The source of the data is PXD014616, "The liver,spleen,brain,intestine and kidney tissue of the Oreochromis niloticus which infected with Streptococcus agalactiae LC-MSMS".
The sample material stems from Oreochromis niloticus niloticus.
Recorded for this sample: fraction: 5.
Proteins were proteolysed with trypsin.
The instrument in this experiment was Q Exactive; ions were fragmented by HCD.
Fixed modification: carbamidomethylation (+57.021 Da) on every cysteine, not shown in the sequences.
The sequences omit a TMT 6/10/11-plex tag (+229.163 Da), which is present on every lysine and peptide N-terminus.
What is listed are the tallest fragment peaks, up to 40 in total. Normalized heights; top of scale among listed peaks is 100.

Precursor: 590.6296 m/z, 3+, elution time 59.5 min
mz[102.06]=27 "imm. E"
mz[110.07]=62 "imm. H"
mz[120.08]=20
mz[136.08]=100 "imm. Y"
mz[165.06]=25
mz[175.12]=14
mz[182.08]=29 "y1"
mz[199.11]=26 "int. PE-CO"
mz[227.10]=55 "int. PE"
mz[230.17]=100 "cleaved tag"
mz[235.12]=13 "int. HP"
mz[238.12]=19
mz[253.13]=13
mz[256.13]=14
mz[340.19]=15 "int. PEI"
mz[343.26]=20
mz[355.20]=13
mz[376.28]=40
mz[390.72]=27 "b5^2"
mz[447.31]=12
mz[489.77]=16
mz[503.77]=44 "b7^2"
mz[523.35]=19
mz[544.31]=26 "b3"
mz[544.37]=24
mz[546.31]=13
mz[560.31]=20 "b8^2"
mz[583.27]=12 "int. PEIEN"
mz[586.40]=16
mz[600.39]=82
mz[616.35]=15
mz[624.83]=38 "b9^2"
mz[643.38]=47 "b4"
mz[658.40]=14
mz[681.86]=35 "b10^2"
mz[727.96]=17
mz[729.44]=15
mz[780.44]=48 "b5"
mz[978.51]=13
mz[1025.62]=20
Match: GAWVHPEIENPEY (prob. 0.99)
Mods: only the fixed ones; Calculated mass: 1768.8623 Da; Precursor error: +2.6 ppm; Share of listed intensity explained: 61%; Cleavages seen: 8 of 12; Observed mass: 1768.867 Da; Specificity: one end was not made by the enzyme; Stretches of unproven order: G1-W3, P6-E7, P11-E12